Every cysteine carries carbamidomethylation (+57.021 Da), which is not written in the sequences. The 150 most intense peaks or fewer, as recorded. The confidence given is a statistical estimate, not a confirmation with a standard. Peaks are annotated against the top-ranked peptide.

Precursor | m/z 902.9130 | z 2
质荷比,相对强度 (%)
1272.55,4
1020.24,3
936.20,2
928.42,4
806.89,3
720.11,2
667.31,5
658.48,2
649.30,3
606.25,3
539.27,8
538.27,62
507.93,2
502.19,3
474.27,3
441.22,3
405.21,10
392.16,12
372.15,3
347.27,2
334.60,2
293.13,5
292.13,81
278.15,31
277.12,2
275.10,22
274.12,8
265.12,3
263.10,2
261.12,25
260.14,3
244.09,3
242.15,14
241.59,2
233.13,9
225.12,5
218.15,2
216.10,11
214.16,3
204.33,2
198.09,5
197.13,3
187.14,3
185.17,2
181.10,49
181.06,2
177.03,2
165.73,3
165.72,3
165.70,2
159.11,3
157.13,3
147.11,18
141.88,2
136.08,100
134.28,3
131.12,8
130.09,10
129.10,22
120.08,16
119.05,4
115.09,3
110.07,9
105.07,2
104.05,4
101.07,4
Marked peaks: 147.11 y1; 441.22 y3; 538.27 y4; 667.31 y5; 928.42 y7; 1272.55 y10; 292.13 b2; 405.21 b3; 129.10 y1-H2O; 130.09 y1-NH3; 277.12 y2-NH3; 474.27 y4-CH4SO; 649.30 y5-H2O; 274.12 b2-H2O; 275.10 b2-NH3; 198.09 int QS-H2O; 214.16 int QL-CO; 216.10 int QS; 242.15 int QL; 244.09 int EN; 372.15 int QEN; 392.16 int PFM[Oxidation]; 101.07 immonium Q; 104.05 immonium M; 120.08 immonium F; 136.08 immonium Y; 293.13 b2 isotope; 539.27 y4 isotope
Best hit: YQLQSQENFEPFM[Oxidation]K
Confidence in the match: 98%
Bonds covered: 8 of 13
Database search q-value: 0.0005
From protein: Fatty acid-binding protein, liver (Fabp1, P12710)
Residues: 7-20
Residues whose order the peaks leave open: Y1-Q2, S5-E7, N8-F9, F12-M13

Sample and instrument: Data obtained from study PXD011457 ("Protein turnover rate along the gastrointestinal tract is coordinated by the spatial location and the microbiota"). The sample was prepared from Mus musculus. Experimental condition: fraction: SAX fraction pH 3. Digestion protease: trypsin. MS/MS fragmentation: HCD.